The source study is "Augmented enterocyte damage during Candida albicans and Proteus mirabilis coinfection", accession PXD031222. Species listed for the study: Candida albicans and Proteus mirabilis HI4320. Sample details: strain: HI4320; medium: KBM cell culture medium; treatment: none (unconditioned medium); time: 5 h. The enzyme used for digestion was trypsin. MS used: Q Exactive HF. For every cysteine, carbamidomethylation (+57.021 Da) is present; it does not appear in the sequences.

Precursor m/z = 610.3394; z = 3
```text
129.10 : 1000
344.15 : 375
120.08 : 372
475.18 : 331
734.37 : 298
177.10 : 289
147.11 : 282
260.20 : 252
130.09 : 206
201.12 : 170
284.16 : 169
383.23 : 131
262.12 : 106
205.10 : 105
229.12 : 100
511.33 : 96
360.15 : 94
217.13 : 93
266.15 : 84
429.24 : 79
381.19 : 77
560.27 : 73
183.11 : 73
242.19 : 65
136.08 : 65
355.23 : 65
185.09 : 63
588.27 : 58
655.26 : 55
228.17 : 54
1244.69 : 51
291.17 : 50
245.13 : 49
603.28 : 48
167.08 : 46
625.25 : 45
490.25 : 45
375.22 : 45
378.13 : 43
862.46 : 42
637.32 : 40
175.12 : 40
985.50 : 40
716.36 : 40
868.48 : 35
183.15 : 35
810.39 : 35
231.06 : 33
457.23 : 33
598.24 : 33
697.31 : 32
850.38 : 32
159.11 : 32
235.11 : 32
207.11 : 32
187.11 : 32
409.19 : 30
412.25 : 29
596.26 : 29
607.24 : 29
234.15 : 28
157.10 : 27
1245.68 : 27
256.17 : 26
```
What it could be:
  LDDIKPSVVKPFDDIK (confidence 0.99)
Chemical formula: C84H137N19O26; Calculated monoisotopic mass: 1827.9982 Da; Share of listed intensity explained: 69%; Bonds covered: 12 of 15; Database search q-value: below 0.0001; Precursor neutral mass: 1827.996 Da; Stretches of unproven order: L1-D2, P6-V8
Explained peaks: y1-18 = 129.10, b3 = 344.15, imm(F) = 120.08, int. PFDD = 475.18, y6 = 734.37, y1 = 147.11, y2 = 260.20, y1-17 = 130.09, a2 = 201.12, b5-18^2+ = 284.16, int. PSVV = 383.23, b2 = 229.12, int. PSVVK = 511.33, int. PFD = 360.15, a4 = 429.24, y2-18 = 242.19, int. PFDDI = 588.27, y11 = 1244.69, y4 = 490.25, y3 = 375.22, int. FDD = 378.13, y7 = 862.46, y5 = 637.32, y6-18 = 716.36, b8 = 868.48, b4 = 457.23, int. KPSV = 412.25